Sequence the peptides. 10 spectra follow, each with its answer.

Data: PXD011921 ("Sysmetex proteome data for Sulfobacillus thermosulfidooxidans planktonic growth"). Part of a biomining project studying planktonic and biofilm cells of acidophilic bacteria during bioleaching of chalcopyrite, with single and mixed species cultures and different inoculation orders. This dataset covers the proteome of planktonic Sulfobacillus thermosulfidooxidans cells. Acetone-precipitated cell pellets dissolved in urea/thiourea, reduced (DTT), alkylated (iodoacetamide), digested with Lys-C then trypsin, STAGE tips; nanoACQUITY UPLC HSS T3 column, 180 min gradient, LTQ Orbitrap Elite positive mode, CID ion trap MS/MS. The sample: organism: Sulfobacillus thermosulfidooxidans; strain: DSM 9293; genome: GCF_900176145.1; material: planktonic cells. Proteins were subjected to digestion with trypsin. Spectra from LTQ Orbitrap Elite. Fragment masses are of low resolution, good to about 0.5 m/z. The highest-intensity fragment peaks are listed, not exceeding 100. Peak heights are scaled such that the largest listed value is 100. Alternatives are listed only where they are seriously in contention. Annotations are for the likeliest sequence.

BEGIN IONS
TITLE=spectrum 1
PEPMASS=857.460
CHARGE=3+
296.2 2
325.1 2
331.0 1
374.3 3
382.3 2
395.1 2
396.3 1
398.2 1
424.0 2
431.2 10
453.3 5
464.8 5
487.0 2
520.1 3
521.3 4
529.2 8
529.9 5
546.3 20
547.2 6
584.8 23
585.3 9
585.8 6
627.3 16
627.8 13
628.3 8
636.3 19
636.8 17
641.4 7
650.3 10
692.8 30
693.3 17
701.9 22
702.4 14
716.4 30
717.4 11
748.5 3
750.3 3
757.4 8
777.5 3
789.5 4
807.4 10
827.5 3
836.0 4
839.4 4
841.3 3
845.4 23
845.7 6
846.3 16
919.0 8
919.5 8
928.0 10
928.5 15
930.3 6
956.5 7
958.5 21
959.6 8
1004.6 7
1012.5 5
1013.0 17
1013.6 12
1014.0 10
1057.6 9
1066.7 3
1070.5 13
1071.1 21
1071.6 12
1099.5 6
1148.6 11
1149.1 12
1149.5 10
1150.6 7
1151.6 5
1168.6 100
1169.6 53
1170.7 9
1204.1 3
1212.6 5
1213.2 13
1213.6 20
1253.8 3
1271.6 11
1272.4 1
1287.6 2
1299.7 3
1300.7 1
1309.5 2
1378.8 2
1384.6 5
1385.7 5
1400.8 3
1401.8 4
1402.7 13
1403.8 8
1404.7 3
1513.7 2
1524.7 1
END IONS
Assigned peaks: y3 at 374.3, y4 at 431.2, y5 at 546.3, y7 at 716.4, y8 at 845.4, y9 at 958.5, y10 at 1071.6, y11 at 1168.6, y11^2 at 584.8, y12 at 1299.7, y12^2 at 650.3, y13 at 1400.8, y14 at 1513.7, y14^2 at 757.4, b9 at 1057.6, b11 at 1271.6, b11^2 at 636.3, b12 at 1402.7, b12^2 at 701.9, b13^2 at 750.3, b16^2 at 928.0, b17^2 at 956.5, b18^2 at 1013.0, b19^2 at 1070.5, b21^2 at 1149.1, y8-18 at 827.5, y14-18^2 at 748.5, b7-18 at 841.3, b11-18^2 at 627.3, b12-18 at 1384.6, b16-18^2 at 919.0, b14^2 or y15^2 at 807.4, y5 iso1 at 547.2, y7 iso1 at 717.4, y9 iso1 at 959.6, y11 iso1 at 1169.6, b11 iso1 at 1272.4, y12 iso1 at 1300.7, b12 iso1 at 1403.8
Best match: EYGQRPQVVLTMPILEGLDGVQK (confidence 99%)

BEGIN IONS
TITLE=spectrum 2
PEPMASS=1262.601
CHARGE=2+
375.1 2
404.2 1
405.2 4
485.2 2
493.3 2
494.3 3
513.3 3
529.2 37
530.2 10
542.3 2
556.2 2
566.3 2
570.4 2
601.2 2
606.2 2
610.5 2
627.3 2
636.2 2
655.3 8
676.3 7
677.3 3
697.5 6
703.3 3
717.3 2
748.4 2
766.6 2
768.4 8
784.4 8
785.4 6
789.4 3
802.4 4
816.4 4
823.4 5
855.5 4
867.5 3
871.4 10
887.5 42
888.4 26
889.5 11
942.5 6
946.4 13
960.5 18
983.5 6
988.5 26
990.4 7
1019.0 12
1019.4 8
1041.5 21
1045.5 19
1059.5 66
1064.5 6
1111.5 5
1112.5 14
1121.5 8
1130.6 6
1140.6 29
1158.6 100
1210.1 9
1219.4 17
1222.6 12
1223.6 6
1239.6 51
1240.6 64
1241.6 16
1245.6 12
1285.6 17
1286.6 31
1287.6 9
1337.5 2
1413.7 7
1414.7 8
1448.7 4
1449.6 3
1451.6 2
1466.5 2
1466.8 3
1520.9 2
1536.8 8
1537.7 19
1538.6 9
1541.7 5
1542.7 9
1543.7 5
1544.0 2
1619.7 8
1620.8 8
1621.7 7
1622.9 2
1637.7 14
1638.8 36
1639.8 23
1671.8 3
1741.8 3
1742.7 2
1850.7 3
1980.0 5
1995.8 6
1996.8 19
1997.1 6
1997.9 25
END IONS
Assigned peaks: y4 at 375.1, y6 at 529.2, y7 at 676.3, y9 at 887.5, y10 at 988.5, y11 at 1059.5, y13 at 1285.6, y14 at 1413.7, y16 at 1541.7, b4 at 485.2, b6 at 784.4, b7 at 855.5, b8 at 983.5, b10 at 1111.5, b11 at 1239.6, b14 at 1536.8, b15 at 1637.7, b18 at 1995.8, y11-18 at 1041.5, y15-18 at 1466.8, b11-17 at 1222.6, b13-17 at 1448.7, b15-18 at 1619.7, b22-18^2 at 1158.6, y6 iso1 at 530.2, y7 iso1 at 677.3, y9 iso1 at 888.4, b11-17 iso1 at 1223.6, b13-17 iso1 at 1449.6, b15-18 iso1 at 1620.8
Best match: EFAHWLAQGAQPEATPNFPGPSTA (confidence 99%)

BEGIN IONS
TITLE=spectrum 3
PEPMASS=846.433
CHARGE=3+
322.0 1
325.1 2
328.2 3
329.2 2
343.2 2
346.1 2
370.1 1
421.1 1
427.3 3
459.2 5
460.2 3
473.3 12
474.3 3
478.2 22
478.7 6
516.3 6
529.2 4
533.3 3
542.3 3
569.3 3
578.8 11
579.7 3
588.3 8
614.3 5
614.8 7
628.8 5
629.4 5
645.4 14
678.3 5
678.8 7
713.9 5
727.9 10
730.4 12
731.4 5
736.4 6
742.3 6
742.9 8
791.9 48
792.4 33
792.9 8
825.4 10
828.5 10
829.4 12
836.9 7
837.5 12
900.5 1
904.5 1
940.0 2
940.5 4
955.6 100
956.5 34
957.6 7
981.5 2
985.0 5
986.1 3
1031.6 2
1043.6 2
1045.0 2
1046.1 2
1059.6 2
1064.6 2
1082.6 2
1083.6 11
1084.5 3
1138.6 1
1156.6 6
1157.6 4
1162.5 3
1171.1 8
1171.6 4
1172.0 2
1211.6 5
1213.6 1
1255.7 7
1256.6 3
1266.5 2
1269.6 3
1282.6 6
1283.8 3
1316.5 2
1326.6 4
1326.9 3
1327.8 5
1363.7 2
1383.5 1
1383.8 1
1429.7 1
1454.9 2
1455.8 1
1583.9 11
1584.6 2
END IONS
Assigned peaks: y4 at 473.3, y5 at 588.3, y7 at 730.4, y9 at 955.6, y9^2 at 478.2, y10 at 1083.6, y10^2 at 542.3, y12 at 1211.6, y13 at 1282.6, y19^2 at 985.0, y23^2 at 1171.1, b6 at 569.3, b10 at 1043.6, b11 at 1156.6, b11^2 at 578.8, b12 at 1255.7, b13 at 1326.6, b14 at 1383.8, b15 at 1454.9, b15^2 at 727.9, b16^2 at 791.9, b19^2 at 940.0, y3-17 at 343.2, y4 iso1 at 474.3, y7 iso1 at 731.4, y9 iso1 at 956.5, y10 iso1 at 1084.5, b11 iso1 at 1157.6, b12 iso1 at 1256.6, y13 iso1 at 1283.8, b15 iso1 at 1455.8
Best match: VPAADDFRGNLVAGAQPQAADLNAR (confidence 99%)

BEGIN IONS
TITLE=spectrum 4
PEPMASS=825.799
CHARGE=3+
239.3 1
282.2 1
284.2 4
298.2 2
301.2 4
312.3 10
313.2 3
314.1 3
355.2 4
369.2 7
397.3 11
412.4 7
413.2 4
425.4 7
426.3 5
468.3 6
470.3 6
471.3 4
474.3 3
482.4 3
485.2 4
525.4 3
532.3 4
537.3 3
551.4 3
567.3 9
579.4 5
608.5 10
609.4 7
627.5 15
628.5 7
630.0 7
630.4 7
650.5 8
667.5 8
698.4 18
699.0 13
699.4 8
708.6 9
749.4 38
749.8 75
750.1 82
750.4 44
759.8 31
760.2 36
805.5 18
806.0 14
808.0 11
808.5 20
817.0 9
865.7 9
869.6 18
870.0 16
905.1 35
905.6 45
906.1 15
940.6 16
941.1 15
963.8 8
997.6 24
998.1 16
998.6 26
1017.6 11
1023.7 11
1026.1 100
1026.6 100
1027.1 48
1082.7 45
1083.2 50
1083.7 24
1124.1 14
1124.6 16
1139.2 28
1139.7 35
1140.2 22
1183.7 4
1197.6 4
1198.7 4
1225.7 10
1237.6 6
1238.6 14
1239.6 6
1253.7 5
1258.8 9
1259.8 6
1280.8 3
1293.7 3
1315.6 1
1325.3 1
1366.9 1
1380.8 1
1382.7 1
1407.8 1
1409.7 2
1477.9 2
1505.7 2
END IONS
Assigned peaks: y12 at 1258.8, y12^2 at 630.0, y13^2 at 698.4, y15^2 at 805.5, y16^2 at 869.6, y17^2 at 905.1, y18^2 at 940.6, y18^3 at 627.5, y19^2 at 997.6, y20^2 at 1026.1, y21^2 at 1082.7, y22^2 at 1139.2, y22^3 at 760.2, b3 at 312.3, b4 at 425.4, b5 at 482.4, b7 at 667.5, b15^2 at 750.1, b6-17 at 579.4, b7-17 at 650.5, a3 at 284.2, y12 iso1 at 1259.8
Best match: VVLLGNAAQTLHPLAGQGYNLGLR (confidence 90%)

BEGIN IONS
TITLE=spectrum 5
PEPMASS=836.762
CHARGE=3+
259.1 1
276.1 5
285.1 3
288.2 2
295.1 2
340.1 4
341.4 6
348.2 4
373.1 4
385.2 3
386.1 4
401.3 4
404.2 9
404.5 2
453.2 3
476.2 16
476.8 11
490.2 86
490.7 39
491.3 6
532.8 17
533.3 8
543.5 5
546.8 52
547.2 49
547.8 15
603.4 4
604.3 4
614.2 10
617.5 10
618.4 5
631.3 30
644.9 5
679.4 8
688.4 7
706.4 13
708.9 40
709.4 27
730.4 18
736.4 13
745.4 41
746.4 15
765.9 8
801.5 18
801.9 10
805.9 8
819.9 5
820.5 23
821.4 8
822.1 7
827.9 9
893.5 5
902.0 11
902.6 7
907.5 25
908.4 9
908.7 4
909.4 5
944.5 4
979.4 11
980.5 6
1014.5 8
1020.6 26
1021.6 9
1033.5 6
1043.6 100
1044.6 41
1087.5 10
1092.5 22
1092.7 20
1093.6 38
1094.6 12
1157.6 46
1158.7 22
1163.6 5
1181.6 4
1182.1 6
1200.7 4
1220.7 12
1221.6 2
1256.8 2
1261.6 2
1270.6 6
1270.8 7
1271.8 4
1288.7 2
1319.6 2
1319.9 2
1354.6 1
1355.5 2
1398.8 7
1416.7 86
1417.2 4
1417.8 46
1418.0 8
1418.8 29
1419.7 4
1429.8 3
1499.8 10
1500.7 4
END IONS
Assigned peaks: y2 at 276.1, y6 at 706.4, y7 at 820.5, y8 at 907.5, y9 at 1020.6, y11 at 1220.7, y13 at 1416.7, y13^2 at 708.9, b4 at 603.4, b6 at 745.4, b8 at 979.4, b8^2 at 490.2, b9 at 1092.5, b9^2 at 546.8, b11 at 1288.7, b11^2 at 644.9, b14^2 at 801.5, b16^2 at 902.0, b21^2 at 1181.6, y13-18 at 1398.8, b12-18^2 or y19^3 at 679.4, b6 iso1 at 746.4, y7 iso1 at 821.4, y8 iso1 at 908.4, b8 iso1 at 980.5, y9 iso1 at 1021.6, y11 iso1 at 1221.6
Best match: RWMEAAPHIPVSILSNPTTMEK (confidence 99%)

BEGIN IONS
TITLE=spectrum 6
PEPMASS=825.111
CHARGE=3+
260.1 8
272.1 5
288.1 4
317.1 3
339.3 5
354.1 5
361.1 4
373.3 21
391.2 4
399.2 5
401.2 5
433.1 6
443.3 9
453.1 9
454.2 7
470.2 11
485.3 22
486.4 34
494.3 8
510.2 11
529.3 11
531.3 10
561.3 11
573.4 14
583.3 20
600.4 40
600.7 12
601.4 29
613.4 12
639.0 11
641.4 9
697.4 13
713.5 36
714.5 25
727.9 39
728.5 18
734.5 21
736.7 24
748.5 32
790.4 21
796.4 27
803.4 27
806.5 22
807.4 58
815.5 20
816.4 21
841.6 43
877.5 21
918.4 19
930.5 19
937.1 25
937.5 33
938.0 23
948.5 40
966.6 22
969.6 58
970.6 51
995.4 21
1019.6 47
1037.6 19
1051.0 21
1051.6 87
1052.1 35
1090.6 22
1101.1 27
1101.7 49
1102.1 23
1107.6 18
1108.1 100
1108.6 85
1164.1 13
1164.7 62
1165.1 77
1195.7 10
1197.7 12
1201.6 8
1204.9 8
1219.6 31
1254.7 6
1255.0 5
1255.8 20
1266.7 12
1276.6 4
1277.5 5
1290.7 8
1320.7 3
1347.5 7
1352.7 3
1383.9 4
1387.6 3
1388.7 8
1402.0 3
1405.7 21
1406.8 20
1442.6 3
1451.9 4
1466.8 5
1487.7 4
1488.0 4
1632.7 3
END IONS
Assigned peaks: y2 at 260.1, y3 at 373.3, y4 at 486.4, y5 at 600.4, y6 at 713.5, y7 at 841.6, y8 at 969.6, y10 at 1197.7, y11 at 1254.7, y12 at 1383.9, y13^2 at 727.9, y17^2 at 937.1, y20^2 at 1101.7, b3 at 272.1, b4 at 401.2, b7 at 748.5, b8 at 877.5, b9 at 948.5, b10 at 1019.6, b11 at 1090.6, b12 at 1219.6, b13 at 1276.6, b13^2 at 639.0, b14 at 1405.7, b16 at 1632.7, b20^2 at 1051.0, b21^2 at 1107.6, b22^2 at 1164.1, b5-18 at 470.2, b9-18 at 930.5, b14-18 at 1387.6, b14 iso1 at 1406.8
Best match: ASLESLFEAAAEGEVQQLNLLIK (confidence 99%)

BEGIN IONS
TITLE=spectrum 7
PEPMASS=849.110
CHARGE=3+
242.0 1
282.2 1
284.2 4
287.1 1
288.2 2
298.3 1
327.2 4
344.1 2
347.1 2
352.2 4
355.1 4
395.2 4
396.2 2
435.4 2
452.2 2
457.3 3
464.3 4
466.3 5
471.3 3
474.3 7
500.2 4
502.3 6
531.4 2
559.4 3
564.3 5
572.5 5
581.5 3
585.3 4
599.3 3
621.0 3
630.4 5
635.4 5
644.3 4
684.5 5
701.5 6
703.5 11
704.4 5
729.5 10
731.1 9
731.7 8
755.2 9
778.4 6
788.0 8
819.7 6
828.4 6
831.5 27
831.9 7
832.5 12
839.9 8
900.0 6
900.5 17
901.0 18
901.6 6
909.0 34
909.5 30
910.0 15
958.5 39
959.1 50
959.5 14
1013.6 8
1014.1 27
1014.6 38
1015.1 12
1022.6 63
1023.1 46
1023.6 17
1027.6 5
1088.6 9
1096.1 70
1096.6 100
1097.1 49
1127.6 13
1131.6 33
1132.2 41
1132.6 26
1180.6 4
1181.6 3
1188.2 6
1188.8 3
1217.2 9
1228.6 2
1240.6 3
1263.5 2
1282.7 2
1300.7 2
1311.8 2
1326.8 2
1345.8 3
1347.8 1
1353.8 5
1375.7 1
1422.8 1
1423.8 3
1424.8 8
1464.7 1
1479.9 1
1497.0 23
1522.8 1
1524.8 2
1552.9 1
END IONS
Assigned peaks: y6 at 703.5, y6^2 at 352.2, y10^2 at 559.4, y12 at 1345.8, y16^2 at 909.0, y17^2 at 958.5, y18^2 at 1022.6, y19^2 at 1096.1, y19^3 at 731.1, y20^2 at 1131.6, y21^2 at 1188.2, b3 at 284.2, b4 at 355.1, b5 at 502.3, b6 at 630.4, b7 at 729.5, y3-17 at 288.2, y18-18^2 at 1013.6, y6 iso1 at 704.4
Best match: IGLAFQVQDDILDEIGDIRETGK (confidence 90%)

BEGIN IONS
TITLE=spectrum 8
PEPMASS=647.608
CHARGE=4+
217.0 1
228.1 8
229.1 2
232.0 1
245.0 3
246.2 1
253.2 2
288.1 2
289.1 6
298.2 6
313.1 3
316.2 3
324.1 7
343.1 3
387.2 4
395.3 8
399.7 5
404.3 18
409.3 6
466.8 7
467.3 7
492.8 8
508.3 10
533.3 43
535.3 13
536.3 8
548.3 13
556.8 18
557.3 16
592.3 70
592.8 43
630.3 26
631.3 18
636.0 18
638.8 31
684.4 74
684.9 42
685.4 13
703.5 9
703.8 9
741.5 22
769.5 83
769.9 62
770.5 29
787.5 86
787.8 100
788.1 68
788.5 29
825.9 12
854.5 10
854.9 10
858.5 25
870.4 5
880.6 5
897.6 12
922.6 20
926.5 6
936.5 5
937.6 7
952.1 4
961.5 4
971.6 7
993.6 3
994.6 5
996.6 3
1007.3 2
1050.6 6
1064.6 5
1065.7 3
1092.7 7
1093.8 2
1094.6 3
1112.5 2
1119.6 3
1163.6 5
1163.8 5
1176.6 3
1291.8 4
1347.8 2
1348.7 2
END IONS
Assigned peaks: y2 at 232.0, y3 at 289.1, y5 at 557.3, y6^2 at 343.1, y7^2 at 399.7, y9^2 at 492.8, y10 at 1112.5, y10^2 at 556.8, y11^2 at 592.3, y13^2 at 684.4, y15^2 at 769.5, y16^2 at 825.9, y17^2 at 854.9, y19^2 at 926.5, y25^3 at 787.8, b2 at 228.1, b11 at 937.6, b12 at 1050.6, b21^2 at 952.1, b4-18 at 404.3, y8 or y18^2 at 897.6
Best match: VKPPVGTGGSGLGLAIAQSVLQMHGGR (confidence 99%)

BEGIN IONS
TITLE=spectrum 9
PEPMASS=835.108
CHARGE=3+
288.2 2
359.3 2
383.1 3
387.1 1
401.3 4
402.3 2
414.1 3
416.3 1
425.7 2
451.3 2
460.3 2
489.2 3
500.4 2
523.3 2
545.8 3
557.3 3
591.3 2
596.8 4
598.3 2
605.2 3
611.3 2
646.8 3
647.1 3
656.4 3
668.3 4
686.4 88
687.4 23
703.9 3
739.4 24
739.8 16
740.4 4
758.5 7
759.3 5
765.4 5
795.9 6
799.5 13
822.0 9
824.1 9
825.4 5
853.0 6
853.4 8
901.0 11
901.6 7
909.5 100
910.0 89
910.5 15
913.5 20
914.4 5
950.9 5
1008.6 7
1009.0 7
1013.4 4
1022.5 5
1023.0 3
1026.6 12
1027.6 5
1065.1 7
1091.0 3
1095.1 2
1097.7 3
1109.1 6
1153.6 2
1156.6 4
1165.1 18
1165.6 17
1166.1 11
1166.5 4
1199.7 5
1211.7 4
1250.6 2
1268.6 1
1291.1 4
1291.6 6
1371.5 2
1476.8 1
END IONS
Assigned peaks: y2 at 288.2, y3 at 359.3, y4 at 460.3, y6 at 686.4, y7 at 799.5, y8 at 913.5, y9 at 1026.6, y10 at 1097.7, y11 at 1211.7, b10^2 at 489.2, b11^2 at 545.8, b12^2 at 611.3, b13^2 at 646.8, b14^2 at 703.9, b15^2 at 739.4, b16^2 at 795.9, b17^2 at 853.4, b18^2 at 909.5, b20^2 at 1022.5, b23^2 at 1165.1, y6-18 at 668.3, y9-18 at 1008.6, y6 iso1 at 687.4, y8 iso1 at 914.4, y9 iso1 at 1027.6
Best match: HNGENVLAAALMANALNLPETAIR (confidence 99%)

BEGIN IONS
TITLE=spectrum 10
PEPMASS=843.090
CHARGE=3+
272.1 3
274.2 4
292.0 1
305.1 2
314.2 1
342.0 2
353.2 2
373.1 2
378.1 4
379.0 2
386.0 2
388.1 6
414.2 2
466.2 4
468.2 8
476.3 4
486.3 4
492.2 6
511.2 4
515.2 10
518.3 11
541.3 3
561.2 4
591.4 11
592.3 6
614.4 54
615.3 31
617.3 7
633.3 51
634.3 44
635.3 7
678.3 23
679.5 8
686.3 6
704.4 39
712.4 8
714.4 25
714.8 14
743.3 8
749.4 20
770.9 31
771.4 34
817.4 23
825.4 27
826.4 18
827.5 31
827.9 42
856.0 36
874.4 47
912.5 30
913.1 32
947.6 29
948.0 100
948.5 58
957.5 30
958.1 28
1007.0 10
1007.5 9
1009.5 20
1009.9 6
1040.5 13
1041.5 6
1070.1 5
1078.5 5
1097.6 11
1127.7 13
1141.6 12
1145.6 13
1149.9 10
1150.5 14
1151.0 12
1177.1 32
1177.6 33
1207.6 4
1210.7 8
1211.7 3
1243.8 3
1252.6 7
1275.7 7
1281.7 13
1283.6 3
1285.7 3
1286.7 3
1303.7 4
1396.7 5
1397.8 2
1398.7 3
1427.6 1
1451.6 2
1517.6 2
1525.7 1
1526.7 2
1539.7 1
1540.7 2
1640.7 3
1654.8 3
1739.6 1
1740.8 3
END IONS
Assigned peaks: y2 at 274.2, y4 at 518.3, y5 at 633.3, y6 at 704.4, y7 at 817.4, y8 at 874.4, y19^2 at 957.5, y20^2 at 1007.0, y24^2 at 1207.6, b3 at 373.1, b5 at 515.2, b6 at 614.4, b13 at 1285.7, b15^2 at 714.8, b16 at 1540.7, b16^2 at 770.9, b17^2 at 827.9, b18^2 at 856.0, b19^2 at 912.5, b20^2 at 948.0, b22^2 at 1070.1, b23^2 at 1127.7, b24^2 at 1177.1, y6-18 at 686.3, b10-17 at 1009.5, b13 iso1 at 1286.7
Best match: LMQAAVPEGEGAMAALIGLADEDVR (confidence 99%)